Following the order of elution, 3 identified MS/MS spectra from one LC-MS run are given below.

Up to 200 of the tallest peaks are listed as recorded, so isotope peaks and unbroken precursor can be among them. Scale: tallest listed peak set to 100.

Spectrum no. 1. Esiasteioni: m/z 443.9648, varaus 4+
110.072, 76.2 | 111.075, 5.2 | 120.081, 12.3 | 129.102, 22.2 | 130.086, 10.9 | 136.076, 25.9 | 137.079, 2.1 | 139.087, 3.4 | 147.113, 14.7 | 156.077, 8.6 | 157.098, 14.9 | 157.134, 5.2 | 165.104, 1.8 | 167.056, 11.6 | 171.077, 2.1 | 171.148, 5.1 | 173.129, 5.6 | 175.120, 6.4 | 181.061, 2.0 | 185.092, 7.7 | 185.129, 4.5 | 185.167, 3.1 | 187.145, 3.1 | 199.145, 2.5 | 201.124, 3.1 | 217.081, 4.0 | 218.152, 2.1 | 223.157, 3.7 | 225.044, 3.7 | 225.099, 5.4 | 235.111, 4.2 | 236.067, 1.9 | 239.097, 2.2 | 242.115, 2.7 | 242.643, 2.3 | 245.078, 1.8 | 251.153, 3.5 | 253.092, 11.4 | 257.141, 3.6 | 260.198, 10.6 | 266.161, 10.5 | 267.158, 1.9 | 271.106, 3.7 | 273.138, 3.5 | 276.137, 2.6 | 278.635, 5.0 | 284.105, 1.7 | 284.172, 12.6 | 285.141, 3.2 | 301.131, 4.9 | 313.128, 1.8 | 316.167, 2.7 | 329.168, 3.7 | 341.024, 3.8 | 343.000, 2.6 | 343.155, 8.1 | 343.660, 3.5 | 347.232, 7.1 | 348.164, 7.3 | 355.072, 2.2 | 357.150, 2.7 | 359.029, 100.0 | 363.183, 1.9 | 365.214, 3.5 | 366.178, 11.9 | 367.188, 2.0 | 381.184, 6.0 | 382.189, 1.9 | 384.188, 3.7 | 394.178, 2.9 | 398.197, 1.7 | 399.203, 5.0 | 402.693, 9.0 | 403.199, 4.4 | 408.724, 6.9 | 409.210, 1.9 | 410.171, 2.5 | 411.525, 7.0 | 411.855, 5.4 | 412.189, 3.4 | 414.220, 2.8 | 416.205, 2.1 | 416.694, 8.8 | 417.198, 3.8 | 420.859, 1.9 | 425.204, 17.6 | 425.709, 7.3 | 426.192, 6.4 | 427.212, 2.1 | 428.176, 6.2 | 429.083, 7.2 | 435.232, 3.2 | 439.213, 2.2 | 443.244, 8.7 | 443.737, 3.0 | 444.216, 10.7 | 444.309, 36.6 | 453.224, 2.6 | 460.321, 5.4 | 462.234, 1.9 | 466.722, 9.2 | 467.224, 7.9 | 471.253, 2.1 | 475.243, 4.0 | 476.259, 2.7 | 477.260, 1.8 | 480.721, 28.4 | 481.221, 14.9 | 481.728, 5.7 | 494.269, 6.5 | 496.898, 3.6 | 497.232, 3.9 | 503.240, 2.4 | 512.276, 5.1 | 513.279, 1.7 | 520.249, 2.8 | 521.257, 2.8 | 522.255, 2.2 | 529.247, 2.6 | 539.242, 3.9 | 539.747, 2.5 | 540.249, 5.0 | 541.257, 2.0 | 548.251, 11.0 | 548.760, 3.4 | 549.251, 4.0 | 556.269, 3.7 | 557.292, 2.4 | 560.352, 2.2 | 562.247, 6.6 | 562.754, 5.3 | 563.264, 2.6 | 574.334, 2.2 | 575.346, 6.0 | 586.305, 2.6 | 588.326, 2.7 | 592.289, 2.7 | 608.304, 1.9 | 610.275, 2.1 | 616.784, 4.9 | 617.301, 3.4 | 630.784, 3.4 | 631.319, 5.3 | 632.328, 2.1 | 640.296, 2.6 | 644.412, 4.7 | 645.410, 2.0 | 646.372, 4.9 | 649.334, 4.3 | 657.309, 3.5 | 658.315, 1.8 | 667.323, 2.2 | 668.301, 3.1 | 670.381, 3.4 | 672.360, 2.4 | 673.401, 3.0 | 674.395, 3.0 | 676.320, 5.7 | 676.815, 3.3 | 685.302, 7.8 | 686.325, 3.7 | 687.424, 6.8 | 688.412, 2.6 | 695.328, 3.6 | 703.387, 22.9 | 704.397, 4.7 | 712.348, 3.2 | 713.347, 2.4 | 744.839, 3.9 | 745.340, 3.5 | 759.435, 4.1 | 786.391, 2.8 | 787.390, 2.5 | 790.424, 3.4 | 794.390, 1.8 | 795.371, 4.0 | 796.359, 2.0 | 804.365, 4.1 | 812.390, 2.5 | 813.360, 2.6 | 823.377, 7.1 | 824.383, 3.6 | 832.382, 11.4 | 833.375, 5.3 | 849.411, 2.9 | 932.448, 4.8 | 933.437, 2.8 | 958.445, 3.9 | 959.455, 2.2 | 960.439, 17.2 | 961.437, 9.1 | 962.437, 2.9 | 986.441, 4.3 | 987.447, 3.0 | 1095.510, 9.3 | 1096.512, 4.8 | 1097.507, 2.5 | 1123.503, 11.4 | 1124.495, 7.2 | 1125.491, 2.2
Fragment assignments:
y1 +K: 147.113
y2 +H: 284.172
y3 +D: 399.203
y4 +I: 512.276
y5 +H: 649.334
y8³⁺ +FQY: 363.183
b4: 556.269
b4²⁺: 278.635
b5 +E: 685.302
b5²⁺: 343.155
b6 +F: 832.382
b6²⁺: 416.694
b7 +Q: 960.439
b7²⁺: 480.721
b8 +Y: 1123.503
b8²⁺: 562.247
b9²⁺ +H: 630.784
b9³⁺: 420.859
b11²⁺ +ID: 744.839
b11³⁺: 496.898
b12²⁺ +H: 813.360
y1-H2O: 129.102
y1-NH3: 130.086
y2-H2O: 266.161
y3-H2O: 381.184
y4-H2O: 494.269
y5-H2O: 631.319
y5-H2O²⁺: 316.167
y6-H2O: 794.390
y6-NH3: 795.371
y6-NH3²⁺: 398.197
y10-H2O²⁺: 657.309
b4-NH3: 539.242
b12-H2O²⁺: 804.365
a2: 257.141
a8: 1095.510
precursor-H2O⁴⁺: 439.213
internal HID: 366.178
internal HIDH: 503.240
internal FRDE: 548.251
imm(H): 110.072
imm(F): 120.081
imm(Y): 136.076
imm(H) 13C: 111.075
imm(Y) 13C: 137.079
b5²⁺ 13C: 343.660
y3-H2O 13C: 382.189
b6²⁺ 13C: 417.198
b7²⁺ 13C: 481.221
b11³⁺ 13C: 497.232
y4 13C: 513.279
b4-NH3 13C: 540.249
b4-NH3 13C2: 541.257
internal FRDE 13C: 549.251
b8²⁺ 13C: 562.754
y5-H2O 13C: 632.328
b11²⁺ 13C: 745.340
b7 13C: 961.437
b7 13C2: 962.437
a8 13C: 1096.512
a8 13C2: 1097.507
First choice: HFRDEFQYHIDHK via the M+1 peak
Match confidence: high, 99%

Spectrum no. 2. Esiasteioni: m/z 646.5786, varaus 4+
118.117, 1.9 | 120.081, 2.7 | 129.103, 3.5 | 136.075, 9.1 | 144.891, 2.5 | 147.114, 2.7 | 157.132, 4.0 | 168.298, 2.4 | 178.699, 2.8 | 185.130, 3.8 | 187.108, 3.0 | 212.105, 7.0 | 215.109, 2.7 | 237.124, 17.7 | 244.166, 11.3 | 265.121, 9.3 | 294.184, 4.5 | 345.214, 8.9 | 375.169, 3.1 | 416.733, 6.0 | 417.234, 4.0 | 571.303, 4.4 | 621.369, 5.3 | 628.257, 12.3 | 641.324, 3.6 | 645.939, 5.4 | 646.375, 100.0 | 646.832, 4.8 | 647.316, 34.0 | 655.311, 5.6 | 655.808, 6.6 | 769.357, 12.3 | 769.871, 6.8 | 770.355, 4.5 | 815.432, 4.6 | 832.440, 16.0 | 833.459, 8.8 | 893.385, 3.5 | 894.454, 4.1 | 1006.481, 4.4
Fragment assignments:
y1 +K: 147.114
y2 +P: 244.166
y3 +T: 345.214
y5 +YI: 621.369
y7 +PN: 832.440
y7²⁺: 416.733
b2 +TY: 265.121
b11²⁺: 655.311
b13²⁺ +ID: 769.357
y1-H2O: 129.103
y7-NH3: 815.432
a2: 237.124
internal AI-CO: 157.132
internal AI: 185.130
internal NP: 212.105
internal PNY: 375.169
imm(Y): 136.075
y7²⁺ 13C: 417.234
b11²⁺ 13C: 655.808
First choice: TYLEHKDYSTAIDVNPNYITPK via the M+1 peak
Match confidence: fairly high, 90%

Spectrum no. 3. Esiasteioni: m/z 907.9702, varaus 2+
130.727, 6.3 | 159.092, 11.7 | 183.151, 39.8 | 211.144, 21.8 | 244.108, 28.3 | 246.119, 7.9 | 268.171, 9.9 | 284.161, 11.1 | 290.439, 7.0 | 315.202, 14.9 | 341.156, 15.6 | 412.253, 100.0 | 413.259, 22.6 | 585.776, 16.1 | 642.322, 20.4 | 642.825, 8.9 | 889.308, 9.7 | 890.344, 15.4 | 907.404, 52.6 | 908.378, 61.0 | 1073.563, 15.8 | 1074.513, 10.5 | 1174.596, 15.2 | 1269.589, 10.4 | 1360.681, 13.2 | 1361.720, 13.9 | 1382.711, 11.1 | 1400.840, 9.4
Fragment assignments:
y3 +PAK: 315.202
y4 +P: 412.253
y9: 1073.563
y10 +T: 1174.596
y11 +W: 1360.681
b2 +GW: 244.108
b3 +P: 341.156
internal PI: 211.144
imm(W): 159.092
y4 13C: 413.259
First choice: GWPIWTYQEQLPPAK via the M+1 peak
Match confidence: high, 99%

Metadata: Metaproteomic profiling of the symbiont-bearing trophosome of a methane-seep tubeworm, integrated with symbiont genome and holobiont transcriptome data, to study host-symbiont interdependence. Trophosome tissue from three individuals served as replicates; there are no experimental treatment groups. Recorded for this sample: organism: Paraescarpia echinospica with endosymbiont; material: trophosome; setting: deep-sea cold seep. Digested with trypsin. Instrument for these spectra: LTQ Orbitrap.